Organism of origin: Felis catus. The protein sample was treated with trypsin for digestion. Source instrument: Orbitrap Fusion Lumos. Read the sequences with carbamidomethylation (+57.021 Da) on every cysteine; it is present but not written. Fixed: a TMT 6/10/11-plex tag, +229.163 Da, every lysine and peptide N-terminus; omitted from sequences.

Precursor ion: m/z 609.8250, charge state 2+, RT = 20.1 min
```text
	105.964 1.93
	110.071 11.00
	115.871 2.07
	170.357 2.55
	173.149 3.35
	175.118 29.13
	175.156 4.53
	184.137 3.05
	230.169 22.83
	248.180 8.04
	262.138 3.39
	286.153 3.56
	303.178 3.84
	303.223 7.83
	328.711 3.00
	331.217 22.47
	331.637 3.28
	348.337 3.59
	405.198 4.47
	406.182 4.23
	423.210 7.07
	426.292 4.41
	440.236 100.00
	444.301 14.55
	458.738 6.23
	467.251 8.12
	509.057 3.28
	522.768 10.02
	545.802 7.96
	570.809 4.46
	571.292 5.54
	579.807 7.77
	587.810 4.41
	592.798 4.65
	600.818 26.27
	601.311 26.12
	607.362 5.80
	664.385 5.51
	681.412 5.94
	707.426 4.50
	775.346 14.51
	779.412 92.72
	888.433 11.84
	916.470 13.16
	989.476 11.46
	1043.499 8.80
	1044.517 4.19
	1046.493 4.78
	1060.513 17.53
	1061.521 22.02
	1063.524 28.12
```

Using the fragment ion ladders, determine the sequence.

Since the precursor at m/z 609.8250 has charge 2+, its neutral mass is 1217.635 Da.

Reading the y ions from the C-terminus, with water plus a proton (19.018) as the start:
y1 175.118: +156.100 = R
y2 303.178: +128.060 = Q
y3 440.236: +137.058 = H
y ion 775.346: +335.110 = residues left unassigned
y ion 888.433: +113.087 = L/I
Remaining mass between the last y ion and MH+: 330.21 = T with the terminal +229.16

b series read N-terminus first; origin at a proton (1.007):
b1 331.217: +330.210 = T with the terminal +229.16
b2 444.301: +113.084 = L/I
b3 607.362: +163.061 = Y
b4 664.385: +57.023 = G
b5 779.412: +115.027 = D
b6 916.470: +137.058 = H
From the final b ion to the whole peptide (MH+ minus water): 284.16 = tentatively Q + R, order unknown

Matched peptide: TIYGDHQR. Calculated mass: 1217.636 Da. These steps cannot tell L from I.

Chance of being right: 99%
Peaks accounted for: 110.071 immonium H, 175.118 y1, 230.169 whole tag, 286.153 y2-NH3, 303.178 y2, 303.223 a1, 331.217 b1, 423.210 y3-NH3, 426.292 b2-H2O, 440.236 y3, 444.301 b2, 458.738 b6(2+), 522.768 b7(2+), 600.818 p-H2O(2+), 601.311 p-NH3(2+), 607.362 b3, 664.385 b4, 775.346 y6, 779.412 b5, 888.433 y7, 916.470 b6